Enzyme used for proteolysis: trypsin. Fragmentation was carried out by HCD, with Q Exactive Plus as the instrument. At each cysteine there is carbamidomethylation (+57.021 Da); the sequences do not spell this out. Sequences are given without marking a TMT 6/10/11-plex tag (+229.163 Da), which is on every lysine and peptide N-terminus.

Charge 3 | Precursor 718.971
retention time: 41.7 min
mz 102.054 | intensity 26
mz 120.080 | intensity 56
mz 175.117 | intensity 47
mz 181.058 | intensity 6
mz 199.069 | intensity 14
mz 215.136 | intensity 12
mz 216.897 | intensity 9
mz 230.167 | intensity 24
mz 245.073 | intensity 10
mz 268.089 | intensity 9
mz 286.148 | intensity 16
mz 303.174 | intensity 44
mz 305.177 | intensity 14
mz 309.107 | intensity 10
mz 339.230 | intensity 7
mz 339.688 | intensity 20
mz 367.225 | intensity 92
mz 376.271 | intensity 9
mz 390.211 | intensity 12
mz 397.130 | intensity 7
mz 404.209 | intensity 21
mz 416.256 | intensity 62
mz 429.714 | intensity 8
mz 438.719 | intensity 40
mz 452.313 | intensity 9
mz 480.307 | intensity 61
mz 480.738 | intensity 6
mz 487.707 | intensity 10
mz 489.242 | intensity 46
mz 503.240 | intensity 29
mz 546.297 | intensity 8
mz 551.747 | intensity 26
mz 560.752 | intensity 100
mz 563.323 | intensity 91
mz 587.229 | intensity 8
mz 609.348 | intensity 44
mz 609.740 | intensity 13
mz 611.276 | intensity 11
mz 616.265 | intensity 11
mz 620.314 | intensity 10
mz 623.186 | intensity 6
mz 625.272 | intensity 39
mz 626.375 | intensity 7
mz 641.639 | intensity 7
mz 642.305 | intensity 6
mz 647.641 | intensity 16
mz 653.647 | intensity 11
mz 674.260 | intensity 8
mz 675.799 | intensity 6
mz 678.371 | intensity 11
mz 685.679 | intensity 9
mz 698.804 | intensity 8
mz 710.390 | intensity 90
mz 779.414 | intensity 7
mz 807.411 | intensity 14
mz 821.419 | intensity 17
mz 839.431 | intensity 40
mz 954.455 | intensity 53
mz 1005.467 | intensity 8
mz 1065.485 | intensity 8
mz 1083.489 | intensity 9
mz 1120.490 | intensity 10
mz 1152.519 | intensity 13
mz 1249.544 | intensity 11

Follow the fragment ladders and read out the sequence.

Neutral precursor mass: 2153.891 Da, from m/z 718.971 at charge 3+.

y ions, from the C-terminus, starting at water plus a proton (19.018):
y1 175.117: +156.099 = R
y2 303.174: +128.057 = Q
y3 416.256: +113.082 = L/I
y4 563.323: +147.067 = F
y5 710.390: +147.067 = F
y6 839.431: +129.041 = E
y7 954.455: +115.024 = D
y8 1083.489: +129.034 = E
The whole peptide (MH+) lies 1071.41 above the last y ion, matching an open gap

b ions, from the N-terminus, starting at a proton (1.007):
b1 367.225: +366.218 = H with the terminal +229.16
b2 480.307: +113.082 = L/I
b3 609.348: +129.041 = E

Given the precursor mass, the b ion at 609.348 and the y ion at 1083.489 break bonds that are 463.07 apart: an open gap

Together the steps give HLE[gap 463.07]EDEFFLQR, with each open stretch written as its mass. I and L are not distinguished.

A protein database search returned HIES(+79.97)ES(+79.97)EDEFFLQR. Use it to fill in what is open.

- S(+79.97)ES(+79.97): calculated 463.039, observed 463.07
Its calculated mass is 2153.891 Da, and the precursor gives 2153.891.

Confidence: confident
Peak annotations: 102.05 imm(E) | 120.08 imm(F) | 175.12 y1 | 230.17 cleaved tag | 245.07 internal-ED | 286.15 y2-NH3 | 303.17 y2 | 305.18 b3++ | 339.23 a1 | 339.69 b4-H3PO4++ | 367.23 b1 | 404.21 b5-H3PO4++ | 416.26 y3 | 452.31 a2 | 480.31 b2 | 487.71 b6-H3PO4++ | 546.30 y4-NH3 | 563.32 y4 | 609.35 b3 | 609.74 b8-H3PO4++ | 674.26 b9-H3PO4++ | 678.37 b4-H3PO4 | 710.39 y5 | 807.41 b5-H3PO4 | 821.42 y6-H2O | 839.43 y6 | 954.46 y7 | 1065.49 y8-H2O | 1083.49 y8 | 1152.52 y9-H3PO4